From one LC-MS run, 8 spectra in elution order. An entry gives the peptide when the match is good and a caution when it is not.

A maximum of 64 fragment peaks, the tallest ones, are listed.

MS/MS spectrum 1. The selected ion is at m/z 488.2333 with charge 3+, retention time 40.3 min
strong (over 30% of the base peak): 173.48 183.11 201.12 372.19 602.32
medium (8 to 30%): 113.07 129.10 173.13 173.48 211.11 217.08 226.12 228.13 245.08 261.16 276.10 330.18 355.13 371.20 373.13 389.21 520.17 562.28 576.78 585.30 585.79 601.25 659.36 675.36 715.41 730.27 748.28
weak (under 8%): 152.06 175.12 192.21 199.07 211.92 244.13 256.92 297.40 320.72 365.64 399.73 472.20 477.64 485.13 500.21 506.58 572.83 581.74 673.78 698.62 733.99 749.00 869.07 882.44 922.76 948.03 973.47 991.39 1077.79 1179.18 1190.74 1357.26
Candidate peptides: {"EVDEQM(+15.99)LNVQNK": 0.90}
Elemental formula: C59H99N17O24S
Organism: Chlamydomonas reinhardtii
What each peak is:
y1-H2O: 129.10
a2: 201.12
b2-H2O: 211.11
y2-NH3: 244.13
y2: 261.16
internal DEQ-H2O: 355.13
y3-H2O: 371.20
y3-NH3: 372.19
internal DEQ: 373.13
y3: 389.21
internal VDEQ: 472.20
internal DEQM(+15.99): 520.17
y5-NH3: 585.30
b5: 601.25
y5: 602.32
y6: 715.41
b6-H2O: 730.27
b6: 748.28
y8-NH3: 973.47

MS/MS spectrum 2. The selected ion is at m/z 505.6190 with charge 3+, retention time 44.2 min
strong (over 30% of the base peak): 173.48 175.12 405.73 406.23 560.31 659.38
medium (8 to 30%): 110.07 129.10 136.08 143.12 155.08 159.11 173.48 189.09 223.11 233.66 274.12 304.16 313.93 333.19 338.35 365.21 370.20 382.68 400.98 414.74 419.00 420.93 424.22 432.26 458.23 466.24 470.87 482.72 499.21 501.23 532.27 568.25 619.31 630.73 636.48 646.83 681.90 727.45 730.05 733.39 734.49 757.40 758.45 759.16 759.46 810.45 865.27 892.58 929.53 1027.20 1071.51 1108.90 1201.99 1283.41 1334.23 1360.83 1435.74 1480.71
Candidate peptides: {"KALGHSYVVQVASR": 0.90}
Elemental formula: C67H111N21O19
Organism: Chlamydomonas reinhardtii
What each peak is:
Imm-H: 110.07
Imm-Y: 136.08
y1: 175.12
y3: 333.19
b7-H2O++: 370.20
y4: 432.26
y5: 560.31
y6: 659.38
b7: 757.40
y7: 758.45

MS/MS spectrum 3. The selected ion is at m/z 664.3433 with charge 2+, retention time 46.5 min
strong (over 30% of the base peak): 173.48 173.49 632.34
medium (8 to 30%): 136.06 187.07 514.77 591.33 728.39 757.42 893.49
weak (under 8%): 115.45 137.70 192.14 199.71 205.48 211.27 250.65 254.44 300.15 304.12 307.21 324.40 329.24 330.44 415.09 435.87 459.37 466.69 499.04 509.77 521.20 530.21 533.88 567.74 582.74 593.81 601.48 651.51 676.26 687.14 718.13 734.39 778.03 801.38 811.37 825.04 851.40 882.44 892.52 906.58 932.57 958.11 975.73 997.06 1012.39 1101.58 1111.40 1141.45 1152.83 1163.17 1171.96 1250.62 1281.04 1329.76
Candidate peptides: {"DALATQHGIM(+15.99)VR": 0.90}
Elemental formula: C55H94N18O18S
Organism: Chlamydomonas reinhardtii
What each peak is:
b2: 187.07
b3: 300.15
y9++: 514.77
y5: 591.33
precursor-CH4SO++: 632.34
y6: 728.39
y8-CH4SO: 893.49

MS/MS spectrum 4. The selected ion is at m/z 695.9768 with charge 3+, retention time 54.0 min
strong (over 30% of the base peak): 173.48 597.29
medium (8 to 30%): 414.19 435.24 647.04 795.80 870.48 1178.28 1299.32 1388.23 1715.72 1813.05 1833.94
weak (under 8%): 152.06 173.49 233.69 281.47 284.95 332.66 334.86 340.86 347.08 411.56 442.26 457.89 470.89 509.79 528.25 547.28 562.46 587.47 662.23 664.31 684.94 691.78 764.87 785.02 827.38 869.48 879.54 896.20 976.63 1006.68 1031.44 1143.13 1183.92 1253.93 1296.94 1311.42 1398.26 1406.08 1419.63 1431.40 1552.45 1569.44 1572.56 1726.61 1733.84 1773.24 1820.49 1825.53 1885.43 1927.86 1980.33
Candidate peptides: {"RPSHADYVESDGYAFDEK": 0.60}
What each peak is:
b6++: 332.66
b7++: 414.19
b9++: 528.25
b6: 664.31
b7: 827.38
y9: 1031.44

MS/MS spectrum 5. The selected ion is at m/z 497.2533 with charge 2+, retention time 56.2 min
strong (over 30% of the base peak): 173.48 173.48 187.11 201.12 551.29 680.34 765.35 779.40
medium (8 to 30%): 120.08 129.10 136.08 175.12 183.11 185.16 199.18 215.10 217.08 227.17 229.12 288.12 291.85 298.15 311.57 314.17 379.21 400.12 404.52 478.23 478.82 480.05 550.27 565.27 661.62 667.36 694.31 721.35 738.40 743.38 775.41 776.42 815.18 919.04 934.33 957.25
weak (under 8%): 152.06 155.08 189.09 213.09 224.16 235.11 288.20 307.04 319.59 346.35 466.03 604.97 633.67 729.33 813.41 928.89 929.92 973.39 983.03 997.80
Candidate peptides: {"DVVEASFAR": 0.95}
Elemental formula: C43H68N12O15
Organism: Chlamydomonas reinhardtii
What each peak is:
Imm-F: 120.08
y1: 175.12
a2: 187.11
b2: 215.10
internal EAS: 288.12
b3: 314.17
y5: 551.29
y6: 680.34
y7: 779.40
Another precursor seems to contribute: DIAEADFGR [z=2] - b2 229.12, y3 379.21, y5 565.27, y6 694.31, y7 765.35

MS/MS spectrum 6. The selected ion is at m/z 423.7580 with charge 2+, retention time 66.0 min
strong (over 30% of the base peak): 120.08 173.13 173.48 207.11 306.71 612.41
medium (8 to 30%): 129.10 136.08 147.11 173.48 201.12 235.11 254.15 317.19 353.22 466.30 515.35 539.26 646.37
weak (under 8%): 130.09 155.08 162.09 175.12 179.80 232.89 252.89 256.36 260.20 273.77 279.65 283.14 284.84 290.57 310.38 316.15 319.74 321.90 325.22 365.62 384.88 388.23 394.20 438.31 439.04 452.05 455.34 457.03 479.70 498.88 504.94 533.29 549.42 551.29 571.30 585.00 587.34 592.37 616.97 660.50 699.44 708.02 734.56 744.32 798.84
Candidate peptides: {"FSPGVVLK": 0.98}
Elemental formula: C41H67N9O10
Organism: Chlamydomonas reinhardtii
What each peak is:
Imm-F: 120.08
y1-H2O: 129.10
y1-NH3: 130.09
y1: 147.11
a2: 207.11
b2: 235.11
internal PGV: 254.15
y2: 260.20
y6++: 306.71
internal PGVV: 353.22
internal PGVVL: 466.30
y5: 515.35
y6: 612.41
y7: 699.44

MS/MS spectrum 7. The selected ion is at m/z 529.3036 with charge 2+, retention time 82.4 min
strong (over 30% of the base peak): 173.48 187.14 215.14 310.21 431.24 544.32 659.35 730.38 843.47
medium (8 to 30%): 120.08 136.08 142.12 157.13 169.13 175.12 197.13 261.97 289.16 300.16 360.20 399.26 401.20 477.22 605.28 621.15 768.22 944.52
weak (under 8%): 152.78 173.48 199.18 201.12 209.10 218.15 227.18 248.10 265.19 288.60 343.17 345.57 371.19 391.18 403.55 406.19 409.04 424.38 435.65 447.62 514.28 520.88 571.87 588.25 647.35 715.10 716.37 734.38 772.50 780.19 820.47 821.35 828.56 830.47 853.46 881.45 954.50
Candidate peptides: {"LTLADIAAGGR": 0.99}
Elemental formula: C45H80N14O15
Organism: Chlamydomonas reinhardtii
What each peak is:
y1: 175.12
a2: 187.14
b2-H2O: 197.13
b2: 215.14
y3: 289.16
internal LAD: 300.16
b3-H2O: 310.21
y4-NH3: 343.17
y4: 360.20
internal ADIA: 371.19
b4: 399.26
internal TLAD: 401.20
y5: 431.24
b5: 514.28
y6: 544.32
y7: 659.35
y8: 730.38
y9: 843.47
y10: 944.52

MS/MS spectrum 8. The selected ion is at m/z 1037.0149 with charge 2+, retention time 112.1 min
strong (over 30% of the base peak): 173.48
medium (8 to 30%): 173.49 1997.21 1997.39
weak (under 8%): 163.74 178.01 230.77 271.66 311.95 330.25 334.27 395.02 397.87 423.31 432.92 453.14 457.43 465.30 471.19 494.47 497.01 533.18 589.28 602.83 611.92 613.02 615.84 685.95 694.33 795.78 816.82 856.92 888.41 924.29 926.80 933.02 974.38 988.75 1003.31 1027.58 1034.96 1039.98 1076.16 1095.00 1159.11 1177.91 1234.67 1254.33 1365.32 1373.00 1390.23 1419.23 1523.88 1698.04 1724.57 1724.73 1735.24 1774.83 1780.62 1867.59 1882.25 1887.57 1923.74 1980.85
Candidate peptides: {"VLMQELETQLGHGWFER": 0.60}
What each peak is:
y5: 694.33
y7: 888.41

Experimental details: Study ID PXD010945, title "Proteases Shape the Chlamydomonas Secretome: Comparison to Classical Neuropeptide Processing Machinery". The sample was taken from Chlamydomonas reinhardtii. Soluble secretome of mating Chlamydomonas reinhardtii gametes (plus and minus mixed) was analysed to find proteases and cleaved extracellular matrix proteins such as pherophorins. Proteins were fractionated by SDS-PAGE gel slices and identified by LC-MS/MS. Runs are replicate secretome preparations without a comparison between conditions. The sample: material: soluble secretome of mating gametes; extract: SDS-PAGE gel slice, tryptic digest. Proteins were cut into peptides with trypsin. Measured on Orbitrap Fusion (HCD).